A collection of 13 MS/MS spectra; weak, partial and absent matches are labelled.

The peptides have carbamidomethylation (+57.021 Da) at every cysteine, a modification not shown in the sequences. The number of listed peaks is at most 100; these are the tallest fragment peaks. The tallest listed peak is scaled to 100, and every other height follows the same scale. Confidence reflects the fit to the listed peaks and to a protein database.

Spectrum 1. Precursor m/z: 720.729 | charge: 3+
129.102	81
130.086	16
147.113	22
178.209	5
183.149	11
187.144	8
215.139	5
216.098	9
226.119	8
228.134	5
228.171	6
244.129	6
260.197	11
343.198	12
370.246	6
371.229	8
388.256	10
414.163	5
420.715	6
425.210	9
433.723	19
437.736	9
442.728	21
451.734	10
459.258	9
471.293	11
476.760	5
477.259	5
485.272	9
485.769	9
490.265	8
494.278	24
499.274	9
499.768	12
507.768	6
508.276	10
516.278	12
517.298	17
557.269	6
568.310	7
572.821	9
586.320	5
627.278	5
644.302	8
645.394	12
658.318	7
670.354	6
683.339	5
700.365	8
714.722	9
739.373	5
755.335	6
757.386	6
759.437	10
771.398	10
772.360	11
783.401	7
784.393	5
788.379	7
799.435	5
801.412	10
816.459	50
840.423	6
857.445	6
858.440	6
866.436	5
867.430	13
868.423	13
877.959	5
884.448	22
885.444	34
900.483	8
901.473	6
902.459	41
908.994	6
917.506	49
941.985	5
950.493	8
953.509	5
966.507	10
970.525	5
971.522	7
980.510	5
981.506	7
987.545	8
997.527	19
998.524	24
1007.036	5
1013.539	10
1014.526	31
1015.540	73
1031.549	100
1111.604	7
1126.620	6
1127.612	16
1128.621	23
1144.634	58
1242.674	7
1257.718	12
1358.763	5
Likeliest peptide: unknown

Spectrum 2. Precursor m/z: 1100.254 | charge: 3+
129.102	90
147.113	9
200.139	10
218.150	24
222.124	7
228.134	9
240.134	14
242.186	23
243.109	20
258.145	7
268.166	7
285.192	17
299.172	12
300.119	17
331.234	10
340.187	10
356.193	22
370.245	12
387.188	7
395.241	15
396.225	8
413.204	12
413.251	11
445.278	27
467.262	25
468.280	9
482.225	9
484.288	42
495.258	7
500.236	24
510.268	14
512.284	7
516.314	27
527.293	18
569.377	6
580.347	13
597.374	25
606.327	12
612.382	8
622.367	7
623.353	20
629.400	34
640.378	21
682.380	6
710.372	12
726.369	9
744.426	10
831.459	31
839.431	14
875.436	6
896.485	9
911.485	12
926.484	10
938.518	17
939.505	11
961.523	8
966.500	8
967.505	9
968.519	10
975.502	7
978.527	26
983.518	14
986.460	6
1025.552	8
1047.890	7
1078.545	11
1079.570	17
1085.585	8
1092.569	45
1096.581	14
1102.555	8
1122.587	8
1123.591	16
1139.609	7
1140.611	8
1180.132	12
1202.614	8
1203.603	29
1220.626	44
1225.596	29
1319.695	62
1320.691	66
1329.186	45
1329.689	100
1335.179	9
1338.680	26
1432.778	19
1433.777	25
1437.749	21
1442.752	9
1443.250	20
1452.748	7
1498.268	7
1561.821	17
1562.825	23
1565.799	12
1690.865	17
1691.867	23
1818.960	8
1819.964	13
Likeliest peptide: none found

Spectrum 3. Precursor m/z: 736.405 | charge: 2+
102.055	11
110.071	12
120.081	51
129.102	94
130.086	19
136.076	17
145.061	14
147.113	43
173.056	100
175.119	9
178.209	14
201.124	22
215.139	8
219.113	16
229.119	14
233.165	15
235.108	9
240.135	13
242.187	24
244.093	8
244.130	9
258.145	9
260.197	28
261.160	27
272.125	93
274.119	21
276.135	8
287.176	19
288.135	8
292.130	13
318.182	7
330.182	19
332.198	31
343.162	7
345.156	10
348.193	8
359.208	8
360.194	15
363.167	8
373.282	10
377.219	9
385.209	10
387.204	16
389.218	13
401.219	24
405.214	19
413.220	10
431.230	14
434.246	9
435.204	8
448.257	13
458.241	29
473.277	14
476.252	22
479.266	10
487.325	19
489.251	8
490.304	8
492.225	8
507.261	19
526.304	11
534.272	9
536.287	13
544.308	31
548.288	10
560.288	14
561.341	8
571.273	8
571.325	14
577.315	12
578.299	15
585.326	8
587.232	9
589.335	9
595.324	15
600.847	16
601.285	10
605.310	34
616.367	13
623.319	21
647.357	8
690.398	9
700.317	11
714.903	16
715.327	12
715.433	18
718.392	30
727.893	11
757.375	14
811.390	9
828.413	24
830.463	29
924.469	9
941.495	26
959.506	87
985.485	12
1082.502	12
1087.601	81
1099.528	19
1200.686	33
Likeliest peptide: [Acetyl]-EVLKEDVENLLK selected as M+1 - 99%
Chemical formula: C65H111N15O23
Calculated monoisotopic mass: 1469.7977 Da
Matched intensity: 31%
Backbone bonds with an ion: 10 of 11
Identified fragments: y1-18 (129.102), y8 (959.506), y9 (1087.601), y1 (147.113), y10 (1200.686), y9^2 (544.308), y7 (830.463), y2 (260.197), y8-18 (941.495), y2-18 (242.187), y1-17 (130.086), y4 (487.325), y6 (715.433), y10^2 (600.847), y5 (616.367), immonium E (102.055), y3 (373.282), int. VEN (343.162)

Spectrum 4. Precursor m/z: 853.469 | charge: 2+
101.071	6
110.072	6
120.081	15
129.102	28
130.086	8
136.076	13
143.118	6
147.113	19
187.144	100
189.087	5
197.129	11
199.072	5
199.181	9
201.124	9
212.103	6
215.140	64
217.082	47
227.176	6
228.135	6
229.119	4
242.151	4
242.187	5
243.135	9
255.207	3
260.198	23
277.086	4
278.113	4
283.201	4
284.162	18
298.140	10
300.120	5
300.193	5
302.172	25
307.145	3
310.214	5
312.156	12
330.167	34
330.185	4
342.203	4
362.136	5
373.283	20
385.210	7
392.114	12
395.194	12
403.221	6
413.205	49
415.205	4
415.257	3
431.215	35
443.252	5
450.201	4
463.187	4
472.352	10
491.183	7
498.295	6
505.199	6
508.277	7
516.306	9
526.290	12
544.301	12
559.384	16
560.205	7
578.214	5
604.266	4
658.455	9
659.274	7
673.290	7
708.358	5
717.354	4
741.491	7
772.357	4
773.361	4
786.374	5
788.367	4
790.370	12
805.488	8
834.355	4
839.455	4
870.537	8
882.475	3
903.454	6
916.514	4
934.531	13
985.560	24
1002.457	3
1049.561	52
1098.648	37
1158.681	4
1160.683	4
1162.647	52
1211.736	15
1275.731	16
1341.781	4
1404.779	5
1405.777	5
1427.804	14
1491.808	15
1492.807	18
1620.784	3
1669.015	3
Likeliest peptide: TLSEIIDEM[Oxidation]VSVILK - 99%
Chemical formula: C75H132N16O26S
Calculated monoisotopic mass: 1704.9219 Da
Matched intensity: 79%
Backbone bonds with an ion: 13 of 14
Identified fragments: a2 (187.144), b2 (215.140), y10 (1162.647), y9 (1049.561), b4-18 (413.205), int. SE (217.082), y10-64 (1098.648), b4 (431.215), int. LSE (330.167), y1-18 (129.102), b3 (302.172), y9-64 (985.560), y2 (260.198), y3 (373.283), y1 (147.113), y13 M+1 (1492.807), b3-18 (284.162), y5 (559.384), y11 (1275.731), y13 (1491.808), y11-64 (1211.736), y13-64 (1427.804), y8 (934.531), int. DEM[Oxidation] (392.114), b5 (544.301), b5-18 (526.290), int. LSE-18 (312.156), b2-18 (197.129), y4 (472.352), int. LS (201.124), int. EI (243.135), y6 (658.455), a5 (516.306), int. II-28 (199.181), y1-17 (130.086), y7 (805.488), y8-64 (870.537), int. DEM[Oxidation]V (491.183), y7-64 (741.491), a4 (403.221), int. II (227.176), int. IDEM[Oxidation] (505.199), int. SE-18 (199.072), y12 M+1 (1405.777), int. LSEI (443.252), y12 (1404.779), int. SE-28 (189.087), y2-18 (242.187), int. SVI (300.193), int. IID (342.203), int. EM[Oxidation] (277.086), int. ID (229.119), y8-18 (916.514), int. EM[Oxidation]VS (463.187)

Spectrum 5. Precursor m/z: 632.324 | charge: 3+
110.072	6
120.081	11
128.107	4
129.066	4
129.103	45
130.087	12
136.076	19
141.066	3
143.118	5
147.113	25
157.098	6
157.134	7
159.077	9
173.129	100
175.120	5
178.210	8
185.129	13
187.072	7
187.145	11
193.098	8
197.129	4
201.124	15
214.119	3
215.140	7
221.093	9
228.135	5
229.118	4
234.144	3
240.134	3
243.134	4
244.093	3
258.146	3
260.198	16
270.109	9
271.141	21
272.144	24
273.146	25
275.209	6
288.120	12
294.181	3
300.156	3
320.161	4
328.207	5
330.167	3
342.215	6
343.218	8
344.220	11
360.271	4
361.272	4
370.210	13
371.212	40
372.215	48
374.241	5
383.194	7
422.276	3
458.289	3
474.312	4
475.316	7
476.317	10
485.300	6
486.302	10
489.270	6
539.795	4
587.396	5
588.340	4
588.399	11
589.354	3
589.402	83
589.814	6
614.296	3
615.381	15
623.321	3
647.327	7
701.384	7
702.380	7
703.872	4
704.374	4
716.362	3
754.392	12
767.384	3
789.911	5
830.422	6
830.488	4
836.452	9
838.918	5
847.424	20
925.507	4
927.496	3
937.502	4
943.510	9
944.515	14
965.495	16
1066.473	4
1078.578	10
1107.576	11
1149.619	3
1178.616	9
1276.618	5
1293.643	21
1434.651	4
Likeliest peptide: no confident match

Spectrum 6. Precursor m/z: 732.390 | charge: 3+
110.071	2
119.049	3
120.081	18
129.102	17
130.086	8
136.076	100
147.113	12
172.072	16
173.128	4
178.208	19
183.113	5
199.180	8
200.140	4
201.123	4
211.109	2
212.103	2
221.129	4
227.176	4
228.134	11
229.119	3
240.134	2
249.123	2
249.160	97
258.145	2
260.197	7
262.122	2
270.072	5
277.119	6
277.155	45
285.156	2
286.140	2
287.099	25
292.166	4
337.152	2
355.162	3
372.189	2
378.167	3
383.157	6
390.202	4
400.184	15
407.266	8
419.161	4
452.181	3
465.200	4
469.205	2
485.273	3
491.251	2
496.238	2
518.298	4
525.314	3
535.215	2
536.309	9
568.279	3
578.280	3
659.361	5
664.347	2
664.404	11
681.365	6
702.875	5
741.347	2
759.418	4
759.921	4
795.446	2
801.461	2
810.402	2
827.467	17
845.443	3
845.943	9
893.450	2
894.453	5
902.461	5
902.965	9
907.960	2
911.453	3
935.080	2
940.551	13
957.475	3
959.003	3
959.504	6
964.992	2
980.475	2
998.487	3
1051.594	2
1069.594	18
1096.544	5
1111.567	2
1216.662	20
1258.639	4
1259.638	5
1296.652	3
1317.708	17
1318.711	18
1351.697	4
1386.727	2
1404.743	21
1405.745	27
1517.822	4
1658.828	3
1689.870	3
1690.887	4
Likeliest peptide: no reliable match

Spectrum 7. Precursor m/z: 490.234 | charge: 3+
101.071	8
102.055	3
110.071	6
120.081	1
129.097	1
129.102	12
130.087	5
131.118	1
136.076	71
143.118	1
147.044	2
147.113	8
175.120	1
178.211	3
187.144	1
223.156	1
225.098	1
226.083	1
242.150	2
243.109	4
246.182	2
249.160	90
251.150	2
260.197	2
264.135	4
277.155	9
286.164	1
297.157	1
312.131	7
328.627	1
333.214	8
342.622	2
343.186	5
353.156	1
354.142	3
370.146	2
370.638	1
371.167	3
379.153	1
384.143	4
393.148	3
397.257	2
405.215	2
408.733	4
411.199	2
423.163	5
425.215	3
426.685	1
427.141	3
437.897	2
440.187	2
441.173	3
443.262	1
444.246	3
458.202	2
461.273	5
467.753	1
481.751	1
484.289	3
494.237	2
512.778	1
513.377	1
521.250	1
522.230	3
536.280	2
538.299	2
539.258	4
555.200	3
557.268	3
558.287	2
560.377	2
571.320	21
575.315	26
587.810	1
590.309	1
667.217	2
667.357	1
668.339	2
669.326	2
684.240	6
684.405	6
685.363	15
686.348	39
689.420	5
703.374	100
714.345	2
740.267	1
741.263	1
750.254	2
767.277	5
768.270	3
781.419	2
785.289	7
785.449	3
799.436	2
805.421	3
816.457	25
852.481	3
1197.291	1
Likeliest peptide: none found

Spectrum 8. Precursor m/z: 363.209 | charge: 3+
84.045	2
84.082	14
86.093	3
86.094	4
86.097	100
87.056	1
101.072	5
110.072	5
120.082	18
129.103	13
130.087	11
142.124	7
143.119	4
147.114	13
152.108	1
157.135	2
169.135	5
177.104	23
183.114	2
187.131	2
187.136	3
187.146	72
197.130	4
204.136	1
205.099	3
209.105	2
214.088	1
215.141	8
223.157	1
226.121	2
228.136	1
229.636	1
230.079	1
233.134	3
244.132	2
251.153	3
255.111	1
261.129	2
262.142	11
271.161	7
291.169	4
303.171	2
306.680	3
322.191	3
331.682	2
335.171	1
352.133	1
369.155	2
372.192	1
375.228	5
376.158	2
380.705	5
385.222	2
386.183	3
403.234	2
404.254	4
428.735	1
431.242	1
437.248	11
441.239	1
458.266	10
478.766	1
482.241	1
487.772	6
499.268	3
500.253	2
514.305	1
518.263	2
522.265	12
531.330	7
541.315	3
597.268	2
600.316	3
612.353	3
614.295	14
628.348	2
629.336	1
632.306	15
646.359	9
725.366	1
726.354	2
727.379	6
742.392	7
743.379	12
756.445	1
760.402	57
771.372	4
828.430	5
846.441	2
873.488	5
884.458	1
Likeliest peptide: IRN[Deamidated]NLTDLK - 90%; IRNN[Deamidated]LTDLK - 10%
Chemical formula: C46H82N14O16
Calculated monoisotopic mass: 1086.6033 Da
Matched intensity: 32%
Backbone bonds with an ion: 7 of 8
Identified fragments (top candidate): immonium L/I (86.097), immonium K-17 (84.082), y1 (147.114), y1-18 (129.103), y1-17 (130.087), y4-18 (458.266), y8^2 (487.772), y3 (375.228), b7 (828.430), b5 (612.353), int. RN[Deamidated]N (386.183), b4 (499.268), b5^2 (306.680), b3 (385.222), immonium N (87.056), b4-17 (482.241), y8-18^2 (478.766), y4-18^2 (229.636)

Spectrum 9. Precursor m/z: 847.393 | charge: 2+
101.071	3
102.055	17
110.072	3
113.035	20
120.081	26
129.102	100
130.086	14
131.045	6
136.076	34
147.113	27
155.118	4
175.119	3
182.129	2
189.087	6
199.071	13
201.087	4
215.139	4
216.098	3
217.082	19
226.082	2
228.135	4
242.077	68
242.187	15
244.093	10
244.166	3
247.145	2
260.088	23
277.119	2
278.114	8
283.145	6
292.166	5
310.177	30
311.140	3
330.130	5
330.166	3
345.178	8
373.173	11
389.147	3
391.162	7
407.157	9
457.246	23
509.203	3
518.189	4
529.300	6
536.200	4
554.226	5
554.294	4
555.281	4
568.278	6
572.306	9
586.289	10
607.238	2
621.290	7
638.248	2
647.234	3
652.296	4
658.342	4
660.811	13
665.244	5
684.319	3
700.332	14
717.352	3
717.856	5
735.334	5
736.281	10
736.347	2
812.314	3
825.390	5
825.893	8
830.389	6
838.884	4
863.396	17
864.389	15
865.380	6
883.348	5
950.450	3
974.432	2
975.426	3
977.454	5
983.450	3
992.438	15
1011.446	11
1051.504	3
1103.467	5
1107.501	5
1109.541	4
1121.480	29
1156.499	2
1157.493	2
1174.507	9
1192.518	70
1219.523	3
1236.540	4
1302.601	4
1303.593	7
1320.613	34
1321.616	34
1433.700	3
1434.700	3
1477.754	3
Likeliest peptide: [Acetyl]-SEIKAEEYNEFYK selected as M+2 - 99%
Chemical formula: C77H110N16O27
Calculated monoisotopic mass: 1690.7726 Da
Matched intensity: 62%
Backbone bonds with an ion: 9 of 12
Identified fragments: y1-18 (129.102), y9 (1192.518), y10 M+1 (1321.616), immonium Y (136.076), y10 (1320.613), y2 (310.177), y8 (1121.480), y1 (147.113), immonium F (120.081), y3 (457.246), a1 (102.055), y6 (863.396), int. IK (242.187), y6 M+1 (864.389), y1-17 (130.086), y10^2 (660.811), int. NE (244.093), y4 (586.289), y9-18 (1174.507), int. EYN (407.157), int. YN (278.114), int. NEF (391.162), y10-17 (1303.593), int. FY-28 (283.145), y4-18 (568.278), y6 M+2 (865.380), y8-18 (1103.467), y11^2 M+1 (717.856), int. AEE (330.130), int. YNEF (554.226), y2-18 (292.166), int. EEYN (536.200), y10-18 (1302.601), int. AE (201.087), y10-17^2 (652.296), int. FY (311.140), y11 M+1 (1434.700), b8-17 (975.426), int. NE-28 (216.098), y11 (1433.700), int. EYN-18 (389.147), y11^2 (717.352), int. EF (277.119), int. NE-18 (226.082)

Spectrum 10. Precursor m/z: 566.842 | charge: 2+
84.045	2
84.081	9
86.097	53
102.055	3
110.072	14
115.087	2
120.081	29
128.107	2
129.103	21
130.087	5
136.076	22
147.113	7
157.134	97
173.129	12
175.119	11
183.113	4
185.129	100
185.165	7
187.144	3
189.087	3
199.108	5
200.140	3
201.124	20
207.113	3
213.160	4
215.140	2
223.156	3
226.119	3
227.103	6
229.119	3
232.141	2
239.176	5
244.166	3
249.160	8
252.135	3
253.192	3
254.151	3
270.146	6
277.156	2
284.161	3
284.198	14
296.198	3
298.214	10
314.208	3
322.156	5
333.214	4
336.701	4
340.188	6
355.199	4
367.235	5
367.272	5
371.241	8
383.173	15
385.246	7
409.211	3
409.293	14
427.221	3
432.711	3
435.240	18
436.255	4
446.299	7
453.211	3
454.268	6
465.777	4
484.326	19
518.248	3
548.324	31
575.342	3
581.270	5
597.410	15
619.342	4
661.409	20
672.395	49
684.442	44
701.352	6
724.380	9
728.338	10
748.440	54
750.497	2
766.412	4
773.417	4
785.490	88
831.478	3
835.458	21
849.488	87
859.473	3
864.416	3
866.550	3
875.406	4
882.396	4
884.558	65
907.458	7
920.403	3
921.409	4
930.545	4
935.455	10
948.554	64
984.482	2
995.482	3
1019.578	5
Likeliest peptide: AIVTSILLM[Oxidation]R - 99%
Chemical formula: C50H93N13O14S
Calculated monoisotopic mass: 1131.6686 Da
Matched intensity: 67%
Backbone bonds with an ion: 8 of 9
Identified fragments: b2 (185.129), a2 (157.134), y7-64 (785.490), y7 (849.488), y8-64 (884.558), y8 (948.554), y6 (748.440), immonium L/I (86.097), y6-64 (684.442), y4 (548.324), int. VT (201.124), y5 (661.409), y4-64 (484.326), y3 (435.240), y5-64 (597.410), b3 (284.198), int. VT-28 (173.129), y1 (175.119), y3-64 (371.241), int. IV-28 (185.165), b4 (385.246), b5-18 (454.268), y2 (322.156), b4-18 (367.235), int. VT-18 (183.113), y8-18 (930.545), y8-18^2 (465.777), int. IV (213.160), int. TS (189.087), int. IVT (314.208), y7-18 (831.478), int. IVT-18 (296.198)

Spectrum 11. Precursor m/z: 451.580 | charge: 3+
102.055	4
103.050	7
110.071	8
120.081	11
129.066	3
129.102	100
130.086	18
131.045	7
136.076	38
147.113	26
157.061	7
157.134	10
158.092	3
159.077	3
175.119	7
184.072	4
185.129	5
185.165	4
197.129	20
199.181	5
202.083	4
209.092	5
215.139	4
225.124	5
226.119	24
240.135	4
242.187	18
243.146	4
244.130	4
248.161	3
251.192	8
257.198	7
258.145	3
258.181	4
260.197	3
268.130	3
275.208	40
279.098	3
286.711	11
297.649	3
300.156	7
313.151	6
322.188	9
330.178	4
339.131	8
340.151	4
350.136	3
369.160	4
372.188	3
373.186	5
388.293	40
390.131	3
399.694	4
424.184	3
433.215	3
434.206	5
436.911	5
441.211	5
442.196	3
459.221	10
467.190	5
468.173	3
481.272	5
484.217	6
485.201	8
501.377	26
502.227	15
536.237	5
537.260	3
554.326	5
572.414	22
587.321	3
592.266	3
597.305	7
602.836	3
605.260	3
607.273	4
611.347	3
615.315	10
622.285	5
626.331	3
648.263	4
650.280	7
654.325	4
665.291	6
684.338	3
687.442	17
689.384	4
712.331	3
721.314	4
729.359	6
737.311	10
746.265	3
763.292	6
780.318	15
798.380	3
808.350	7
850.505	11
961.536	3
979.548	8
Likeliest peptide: unknown

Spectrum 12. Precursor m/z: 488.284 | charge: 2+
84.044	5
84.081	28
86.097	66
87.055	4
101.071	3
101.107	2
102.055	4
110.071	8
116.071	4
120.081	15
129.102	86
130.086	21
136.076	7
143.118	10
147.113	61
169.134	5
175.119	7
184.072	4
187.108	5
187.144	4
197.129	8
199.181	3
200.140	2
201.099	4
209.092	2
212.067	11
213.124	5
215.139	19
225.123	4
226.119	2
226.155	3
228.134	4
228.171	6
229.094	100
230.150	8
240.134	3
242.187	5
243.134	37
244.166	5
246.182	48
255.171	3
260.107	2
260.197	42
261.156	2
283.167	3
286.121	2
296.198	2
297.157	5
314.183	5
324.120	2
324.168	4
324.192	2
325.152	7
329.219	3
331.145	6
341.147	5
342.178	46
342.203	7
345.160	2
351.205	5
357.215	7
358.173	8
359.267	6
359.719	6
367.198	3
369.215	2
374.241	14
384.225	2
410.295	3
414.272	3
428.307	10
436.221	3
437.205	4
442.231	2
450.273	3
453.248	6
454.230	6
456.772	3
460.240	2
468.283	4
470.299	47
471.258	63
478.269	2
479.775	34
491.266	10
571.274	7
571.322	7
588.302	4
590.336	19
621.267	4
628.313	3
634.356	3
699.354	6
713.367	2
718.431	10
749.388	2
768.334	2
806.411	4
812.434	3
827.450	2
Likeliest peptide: not identified

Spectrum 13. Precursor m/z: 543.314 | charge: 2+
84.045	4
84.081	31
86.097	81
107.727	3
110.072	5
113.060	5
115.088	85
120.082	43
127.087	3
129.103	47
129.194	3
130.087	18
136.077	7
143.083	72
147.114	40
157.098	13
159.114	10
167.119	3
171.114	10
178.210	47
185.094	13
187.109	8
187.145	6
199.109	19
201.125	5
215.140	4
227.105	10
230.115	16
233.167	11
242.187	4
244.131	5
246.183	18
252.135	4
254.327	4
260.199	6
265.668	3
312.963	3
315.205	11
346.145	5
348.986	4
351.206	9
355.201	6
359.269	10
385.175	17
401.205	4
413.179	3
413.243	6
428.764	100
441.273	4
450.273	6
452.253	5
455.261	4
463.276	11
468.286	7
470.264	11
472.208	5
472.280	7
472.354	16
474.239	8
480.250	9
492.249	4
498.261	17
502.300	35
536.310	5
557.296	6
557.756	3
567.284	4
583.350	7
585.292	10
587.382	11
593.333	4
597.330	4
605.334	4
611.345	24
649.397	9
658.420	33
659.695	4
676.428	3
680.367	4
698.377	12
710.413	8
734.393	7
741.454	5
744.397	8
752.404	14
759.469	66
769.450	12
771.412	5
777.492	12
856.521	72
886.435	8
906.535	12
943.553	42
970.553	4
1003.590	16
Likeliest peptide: [Acetyl]-VSPTADLIVK selected as M+1 - 90%
Chemical formula: C49H85N11O16
Calculated monoisotopic mass: 1083.6176 Da
Matched intensity: 49%
Backbone bonds with an ion: 9 of 9
Identified fragments: y8^2 (428.764), immonium L/I (86.097), y8 (856.521), y7 (759.469), y1-18 (129.103), y9 (943.553), y1 (147.114), y6 (658.420), immonium K-17 (84.081), int. PTADLI (611.345), y2 (246.183), y1-17 (130.087), int. PTAD (385.175), b5 (498.261), y4 (472.354), a5 (470.264), y5 (587.382), y9-18^2 (463.276), y3 (359.269), b5-18 (480.250), y9^2 (472.280), int. ADLI (413.243), a2 (201.125), y7-18 (741.454), int. TADL (401.205), int. DLIV (441.273)

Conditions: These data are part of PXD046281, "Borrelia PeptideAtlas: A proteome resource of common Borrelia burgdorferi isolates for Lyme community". Material from Borreliella burgdorferi was analysed.